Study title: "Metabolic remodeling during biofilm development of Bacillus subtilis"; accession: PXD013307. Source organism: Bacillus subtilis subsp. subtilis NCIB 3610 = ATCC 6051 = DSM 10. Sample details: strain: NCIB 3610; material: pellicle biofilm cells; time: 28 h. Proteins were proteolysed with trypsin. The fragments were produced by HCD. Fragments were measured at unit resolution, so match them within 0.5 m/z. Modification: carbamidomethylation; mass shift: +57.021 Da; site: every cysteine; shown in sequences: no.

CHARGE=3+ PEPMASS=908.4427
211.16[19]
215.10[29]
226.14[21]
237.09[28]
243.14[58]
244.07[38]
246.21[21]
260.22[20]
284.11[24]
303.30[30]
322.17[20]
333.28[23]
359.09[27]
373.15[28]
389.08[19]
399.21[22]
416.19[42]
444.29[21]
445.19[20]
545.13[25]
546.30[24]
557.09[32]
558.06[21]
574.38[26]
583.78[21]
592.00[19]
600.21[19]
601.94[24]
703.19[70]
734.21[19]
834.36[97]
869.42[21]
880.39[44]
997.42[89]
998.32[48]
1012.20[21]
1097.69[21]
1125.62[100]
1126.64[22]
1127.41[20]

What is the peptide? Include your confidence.
1. LEVGGIHYNAAPFNGWYMGTEIGAR (confidence 0.99)

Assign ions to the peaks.
a2	215.10
b2	243.14
y2	246.21
b4	399.21
y4	416.19
y5	545.13
y7	703.19
y8	834.36
b8	869.42
y9	997.42
y9 isotope	998.32
b11	1125.62
b11 isotope	1126.64

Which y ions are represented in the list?
y2, y4, y5, y7, y8 and y9.